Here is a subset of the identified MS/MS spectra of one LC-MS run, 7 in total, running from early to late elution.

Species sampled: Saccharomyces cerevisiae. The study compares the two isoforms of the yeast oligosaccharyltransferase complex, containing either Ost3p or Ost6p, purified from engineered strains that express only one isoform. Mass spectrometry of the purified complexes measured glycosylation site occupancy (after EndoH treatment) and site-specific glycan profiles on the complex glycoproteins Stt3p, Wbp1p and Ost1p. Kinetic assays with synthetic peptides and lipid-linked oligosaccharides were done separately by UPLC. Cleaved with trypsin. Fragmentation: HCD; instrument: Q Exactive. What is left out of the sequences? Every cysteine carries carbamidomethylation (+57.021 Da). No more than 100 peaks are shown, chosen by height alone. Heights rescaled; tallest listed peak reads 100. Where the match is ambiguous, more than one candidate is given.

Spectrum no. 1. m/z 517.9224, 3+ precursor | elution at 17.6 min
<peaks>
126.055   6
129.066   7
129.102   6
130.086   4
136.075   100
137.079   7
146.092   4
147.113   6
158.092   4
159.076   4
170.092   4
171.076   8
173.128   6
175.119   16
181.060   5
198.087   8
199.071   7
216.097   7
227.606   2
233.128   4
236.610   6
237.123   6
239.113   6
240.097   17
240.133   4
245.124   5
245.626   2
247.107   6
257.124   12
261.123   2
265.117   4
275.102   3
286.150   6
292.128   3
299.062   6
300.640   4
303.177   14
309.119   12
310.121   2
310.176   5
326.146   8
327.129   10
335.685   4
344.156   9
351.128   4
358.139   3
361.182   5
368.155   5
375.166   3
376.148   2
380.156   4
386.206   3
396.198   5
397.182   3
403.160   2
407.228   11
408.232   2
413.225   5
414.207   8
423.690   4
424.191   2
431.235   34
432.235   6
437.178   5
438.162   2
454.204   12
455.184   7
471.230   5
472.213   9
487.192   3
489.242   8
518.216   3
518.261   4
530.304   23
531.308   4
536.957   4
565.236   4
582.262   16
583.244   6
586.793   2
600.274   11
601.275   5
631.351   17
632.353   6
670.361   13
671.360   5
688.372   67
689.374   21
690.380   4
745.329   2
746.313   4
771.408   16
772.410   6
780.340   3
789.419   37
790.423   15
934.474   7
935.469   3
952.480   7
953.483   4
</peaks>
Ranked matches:
1) QSQQQYTGTVQQR, 99%
Precursor error: +1.1 ppm
Annotation: 136.075 [imm. Y], 688.372 [y6+], 789.419 [y7+], 431.235 [y3+], 530.304 [y4+], 689.374 [y6+ isotope], 631.351 [y5+], 771.408 [y7-H2O+], 175.119 [y1+], 582.262 [b5-H2O+], 790.423 [y7+ isotope], 303.177 [y2+], 670.361 [y6-H2O+], 257.124 [QQ internal], 454.204 [b4-H2O+], 600.274 [b5+], 327.129 [b3-NH3+], 344.156 [b3+], 472.213 [b4+], 198.087 [b2-H2O+], 414.207 [y3-NH3+], 326.146 [b3-H2O+], 216.097 [b2+], 137.079 [imm. Y isotope], 455.184 [b4-NH3+], 952.480 [y8+], 199.071 [b2-NH3+], 934.474 [y8-H2O+], 583.244 [b5-NH3+], 286.150 [y2-NH3+], 632.353 [y5+ isotope], 237.123 [YT-CO internal], 772.410 [y7-H2O+ isotope], 247.107 [YT-H2O internal], 432.235 [y3+ isotope], 601.275 [b5+ isotope], 671.360 [y6-H2O+ isotope], 413.225 [y3-H2O+], 531.308 [y4+ isotope], 158.092 [y1-NH3+], 265.117 [YT internal], 335.685 [y6-H2O++], 690.380 [y6+ 2nd isotope], 159.076 [TG internal], 953.483 [y8+ isotope], 746.313 [b6-NH3+], 386.206 [y7-H2O++], 292.128 [QY internal], 745.329 [b6-H2O+]

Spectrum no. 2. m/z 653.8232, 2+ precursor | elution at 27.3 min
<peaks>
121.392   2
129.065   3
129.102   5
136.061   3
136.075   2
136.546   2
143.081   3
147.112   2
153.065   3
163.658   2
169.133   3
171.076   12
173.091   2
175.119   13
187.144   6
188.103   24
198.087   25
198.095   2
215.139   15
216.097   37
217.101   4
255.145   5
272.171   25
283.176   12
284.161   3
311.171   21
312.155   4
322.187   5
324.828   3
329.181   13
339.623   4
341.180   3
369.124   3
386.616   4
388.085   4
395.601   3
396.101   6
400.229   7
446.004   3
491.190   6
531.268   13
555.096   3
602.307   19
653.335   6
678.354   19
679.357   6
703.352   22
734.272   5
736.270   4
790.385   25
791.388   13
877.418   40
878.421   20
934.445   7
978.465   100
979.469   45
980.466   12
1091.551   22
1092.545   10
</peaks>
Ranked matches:
1) NTITSSTAMQPR, 99%
Precursor error: -2.2 ppm
Annotation: 978.465 [y9+], 979.469 [y9+ isotope], 877.418 [y8+], 216.097 [b2+], 272.171 [y2+], 198.087 [b2-H2O+], 790.385 [y7+], 188.103 [a2+], 1091.551 [y10+], 703.352 [y6+], 311.171 [b3-H2O+], 878.421 [y8+ isotope], 602.307 [y5+], 215.139 [TI internal], 329.181 [b3+], 791.388 [y7+ isotope], 531.268 [y4+], 175.119 [y1+], 980.466 [y9+ 2nd isotope], 1092.545 [y10+ isotope], 400.229 [y3+], 187.144 [TI-CO internal], 255.145 [y2-NH3+], 217.101 [b2+ isotope], 312.155 [b3-NH3+], 173.091 [TA internal]

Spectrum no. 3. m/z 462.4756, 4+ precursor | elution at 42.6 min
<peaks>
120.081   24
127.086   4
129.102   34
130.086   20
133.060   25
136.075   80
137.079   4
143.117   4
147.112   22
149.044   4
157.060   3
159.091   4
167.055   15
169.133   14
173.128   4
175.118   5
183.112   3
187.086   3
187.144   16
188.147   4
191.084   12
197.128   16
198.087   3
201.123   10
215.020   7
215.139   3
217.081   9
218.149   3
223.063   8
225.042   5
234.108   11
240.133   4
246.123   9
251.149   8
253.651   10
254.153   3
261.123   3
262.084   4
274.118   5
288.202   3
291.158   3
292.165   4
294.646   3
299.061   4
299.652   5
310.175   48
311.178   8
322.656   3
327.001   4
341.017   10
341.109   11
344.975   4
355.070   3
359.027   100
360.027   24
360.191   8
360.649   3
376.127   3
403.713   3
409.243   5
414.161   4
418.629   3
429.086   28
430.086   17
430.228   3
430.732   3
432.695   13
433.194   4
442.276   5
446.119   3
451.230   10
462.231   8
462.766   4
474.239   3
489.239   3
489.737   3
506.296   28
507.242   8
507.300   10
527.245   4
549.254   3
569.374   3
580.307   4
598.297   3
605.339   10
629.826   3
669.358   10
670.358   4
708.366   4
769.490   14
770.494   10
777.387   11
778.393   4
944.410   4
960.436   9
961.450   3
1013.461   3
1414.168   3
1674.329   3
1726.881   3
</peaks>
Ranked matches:
1) M[Oxidation]AGSDIHEALHYPVYK, 90%
Precursor error: +0.7 ppm
Annotation: 136.075 [imm. Y], 310.175 [y2+], 129.102 [y1-H2O+], 506.296 [y4+], 147.112 [y1+], 130.086 [y1-NH3+], 191.084 [a2+], 777.387 [y13-H2O++], 451.230 [IHEA internal], 507.300 [y4+ isotope], 253.651 [y4++], 669.358 [y5+], 311.178 [y2+ isotope], 360.191 [YPV internal], 409.243 [y3+], 414.161 [b5-CH4SO+], 292.165 [y2-H2O+], 527.245 [b6-CH4SO+], 137.079 [imm. Y isotope], 670.358 [y5+ isotope], 254.153 [y4++ isotope], 403.713 [y6++]

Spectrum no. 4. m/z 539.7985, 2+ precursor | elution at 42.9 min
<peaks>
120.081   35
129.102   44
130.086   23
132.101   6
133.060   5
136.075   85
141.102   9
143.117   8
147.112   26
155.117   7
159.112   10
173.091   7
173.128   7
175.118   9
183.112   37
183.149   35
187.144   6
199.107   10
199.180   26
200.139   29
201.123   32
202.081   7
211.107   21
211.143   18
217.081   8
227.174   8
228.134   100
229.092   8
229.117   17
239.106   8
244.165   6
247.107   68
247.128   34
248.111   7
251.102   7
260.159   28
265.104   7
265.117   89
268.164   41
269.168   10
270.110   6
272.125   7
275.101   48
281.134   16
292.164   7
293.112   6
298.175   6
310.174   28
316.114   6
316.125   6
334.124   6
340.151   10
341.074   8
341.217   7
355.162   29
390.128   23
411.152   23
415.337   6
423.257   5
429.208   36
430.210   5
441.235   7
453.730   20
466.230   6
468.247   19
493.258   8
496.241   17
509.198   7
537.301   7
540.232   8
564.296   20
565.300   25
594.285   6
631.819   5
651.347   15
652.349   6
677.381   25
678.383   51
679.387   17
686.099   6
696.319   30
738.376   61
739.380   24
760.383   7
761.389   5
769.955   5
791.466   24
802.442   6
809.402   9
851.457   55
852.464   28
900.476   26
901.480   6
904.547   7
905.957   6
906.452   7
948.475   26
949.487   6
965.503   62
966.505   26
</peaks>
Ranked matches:
1) INLSNNIYK, 99%
Precursor error: +0.5 ppm
Annotation: 228.134 [b2+], 136.075 [imm. Y], 965.503 [y8+], 738.376 [y6+], 851.457 [y7+], 129.102 [y1-H2O+], 429.208 [NLSN internal], 200.139 [a2+], 852.464 [y7+ isotope], 310.174 [y2+], 948.475 [y8-NH3+], 147.112 [y1+], 966.505 [y8+ isotope], 739.380 [y6+ isotope], 130.086 [y1-NH3+], 211.107 [b2-NH3+], 651.347 [y5+], 537.301 [y4+], 292.164 [y2-H2O+], 341.217 [b3+], 652.349 [y5+ isotope], 316.125 [SNN internal], 949.487 [y8-NH3+ isotope], 423.257 [y3+], 430.210 [NLSN internal isotope]

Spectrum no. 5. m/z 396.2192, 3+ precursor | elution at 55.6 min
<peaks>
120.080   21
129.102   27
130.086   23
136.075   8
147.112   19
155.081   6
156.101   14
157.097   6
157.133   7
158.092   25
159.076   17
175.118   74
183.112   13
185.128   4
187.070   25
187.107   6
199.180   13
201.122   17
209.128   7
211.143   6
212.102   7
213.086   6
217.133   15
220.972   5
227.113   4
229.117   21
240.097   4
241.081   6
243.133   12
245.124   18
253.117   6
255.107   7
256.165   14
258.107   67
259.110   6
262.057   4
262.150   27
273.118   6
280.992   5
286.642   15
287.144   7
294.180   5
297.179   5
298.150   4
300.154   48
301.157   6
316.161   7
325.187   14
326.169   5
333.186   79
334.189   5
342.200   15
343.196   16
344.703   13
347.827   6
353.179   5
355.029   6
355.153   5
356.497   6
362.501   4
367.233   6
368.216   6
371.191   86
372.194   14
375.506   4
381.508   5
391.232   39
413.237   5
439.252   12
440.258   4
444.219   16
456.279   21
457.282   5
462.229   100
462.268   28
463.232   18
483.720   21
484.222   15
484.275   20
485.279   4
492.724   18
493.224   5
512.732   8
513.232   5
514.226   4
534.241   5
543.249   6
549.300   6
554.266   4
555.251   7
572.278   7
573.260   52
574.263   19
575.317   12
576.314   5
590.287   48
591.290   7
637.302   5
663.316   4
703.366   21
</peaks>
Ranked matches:
1) LDAALLQEASR, 99%
Precursor error: +0.4 ppm
Annotation: 462.229 [y4+], 371.191 [b4+], 333.186 [y3+], 175.118 [y1+], 258.107 [QE internal], 573.260 [y5-NH3+], 300.154 [b3+], 590.287 [y5+], 262.150 [y2+], 158.092 [y1-NH3+], 187.070 [DA internal], 703.366 [y6+], 229.117 [b2+], 456.279 [a5+], 484.275 [b5+], 574.263 [y5-NH3+ isotope], 245.124 [y2-NH3+], 463.232 [y4+ isotope], 159.076 [AS internal], 201.122 [a2+], 343.196 [a4+], 444.219 [y4-H2O+], 286.642 [y5-H2O++], 256.165 [AAL internal], 372.194 [b4+ isotope], 287.144 [y5-H2O++ isotope], 157.133 [AL-CO internal], 591.290 [y5+ isotope], 316.161 [y3-NH3+], 572.278 [y5-H2O+], 301.157 [b3+ isotope], 259.110 [QE internal isotope], 353.179 [b4-H2O+], 457.282 [a5+ isotope], 334.189 [y3+ isotope], 240.097 [QE-H2O internal], 485.279 [b5+ isotope], 185.128 [AL internal]

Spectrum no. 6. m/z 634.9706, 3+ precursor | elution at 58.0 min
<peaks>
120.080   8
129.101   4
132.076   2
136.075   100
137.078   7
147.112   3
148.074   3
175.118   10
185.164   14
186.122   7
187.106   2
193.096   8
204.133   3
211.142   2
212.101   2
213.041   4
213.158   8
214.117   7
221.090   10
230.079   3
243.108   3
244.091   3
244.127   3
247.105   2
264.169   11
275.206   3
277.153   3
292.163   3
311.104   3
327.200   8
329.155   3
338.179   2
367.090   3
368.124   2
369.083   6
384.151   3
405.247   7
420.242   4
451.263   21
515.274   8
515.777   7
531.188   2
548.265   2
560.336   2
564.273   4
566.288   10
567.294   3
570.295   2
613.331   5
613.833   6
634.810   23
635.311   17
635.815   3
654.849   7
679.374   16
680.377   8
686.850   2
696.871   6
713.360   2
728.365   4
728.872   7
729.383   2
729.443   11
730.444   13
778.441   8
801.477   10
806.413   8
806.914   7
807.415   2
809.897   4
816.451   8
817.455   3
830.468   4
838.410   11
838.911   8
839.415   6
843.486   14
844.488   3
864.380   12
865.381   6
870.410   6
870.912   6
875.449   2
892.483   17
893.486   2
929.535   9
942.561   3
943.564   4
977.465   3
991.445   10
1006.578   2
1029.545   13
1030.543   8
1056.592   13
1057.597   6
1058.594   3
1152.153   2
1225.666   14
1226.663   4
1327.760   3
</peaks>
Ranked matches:
1) YGYM[Oxidation]M[Oxidation]PVHNVIDIYR, 99%
Precursor error: +5.0 ppm
Annotation: 136.075 [imm. Y], 451.263 [y3+], 892.483 [y7+], 679.374 [y5+], 185.164 [VI-CO internal], 1225.666 [y10+], 1029.545 [y8+], 838.410 [y14-CH4SO++], 221.090 [b2+], 175.118 [y1+], 566.288 [y4+], 193.096 [a2+], 778.441 [y6+], 213.158 [VI internal], 515.274 [y8++], 680.377 [y5+ isotope], 838.911 [y14-CH4SO++ isotope], 1030.543 [y8+ isotope], 327.200 [NVI internal], 654.849 [y11-CH4SO++], 515.777 [y8++ isotope], 214.117 [NV internal], 137.078 [imm. Y isotope], 186.122 [NV-CO internal], 613.833 [y10++ isotope], 870.912 [y14++ isotope], 870.410 [y14++], 839.415 [y14-CH4SO++ 2nd isotope], 613.331 [y10++], 1226.663 [y10+ isotope], 384.151 [b3+], 567.294 [y4+ isotope], 311.104 [YM[Oxidation] internal], 277.153 [IY internal], 893.486 [y7+ isotope], 531.188 [b4+], 368.124 [GYM[Oxidation] internal], 686.850 [y11++], 875.449 [y7-NH3+], 338.179 [y2+]

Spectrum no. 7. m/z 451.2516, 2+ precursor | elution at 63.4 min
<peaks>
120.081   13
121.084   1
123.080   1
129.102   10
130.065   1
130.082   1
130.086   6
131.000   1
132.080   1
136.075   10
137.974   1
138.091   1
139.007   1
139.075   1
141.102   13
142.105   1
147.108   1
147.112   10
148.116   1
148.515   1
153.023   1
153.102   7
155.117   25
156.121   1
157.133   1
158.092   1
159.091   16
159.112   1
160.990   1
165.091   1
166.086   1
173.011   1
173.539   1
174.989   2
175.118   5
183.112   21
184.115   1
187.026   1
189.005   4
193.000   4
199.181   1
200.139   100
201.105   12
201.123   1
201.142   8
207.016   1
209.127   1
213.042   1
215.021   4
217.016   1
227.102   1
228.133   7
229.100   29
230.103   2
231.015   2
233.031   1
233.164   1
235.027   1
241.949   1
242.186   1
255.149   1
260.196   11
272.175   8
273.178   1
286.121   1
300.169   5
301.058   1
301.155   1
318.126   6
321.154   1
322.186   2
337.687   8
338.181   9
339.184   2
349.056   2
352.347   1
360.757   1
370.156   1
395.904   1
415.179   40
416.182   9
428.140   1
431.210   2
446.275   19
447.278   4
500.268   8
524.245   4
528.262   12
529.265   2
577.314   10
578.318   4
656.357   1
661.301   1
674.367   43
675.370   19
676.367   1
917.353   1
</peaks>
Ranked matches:
1) NIPMWLK, 98%
Precursor error: -0.6 ppm
Annotation: 200.139 [a2+], 674.367 [y5+], 415.179 [PMW internal], 229.100 [PM internal], 446.275 [y3+], 675.370 [y5+ isotope], 159.091 [imm. W], 201.105 [PM-CO internal], 528.262 [IPMW internal], 260.196 [y2+], 129.102 [y1-H2O+], 147.112 [y1+], 577.314 [y4+], 416.182 [PMW internal isotope], 272.175 [WL-CO internal], 201.142 [a2+ isotope], 337.687 [y5++], 228.133 [b2+], 130.086 [y1-NH3+], 318.126 [MW internal], 300.169 [WL internal], 447.278 [y3+ isotope], 578.318 [y4+ isotope], 230.103 [PM internal isotope], 529.265 [IPMW internal isotope], 431.210 [MWL internal], 242.186 [y2-H2O+], 273.178 [WL-CO internal isotope], 148.116 [y1+ isotope]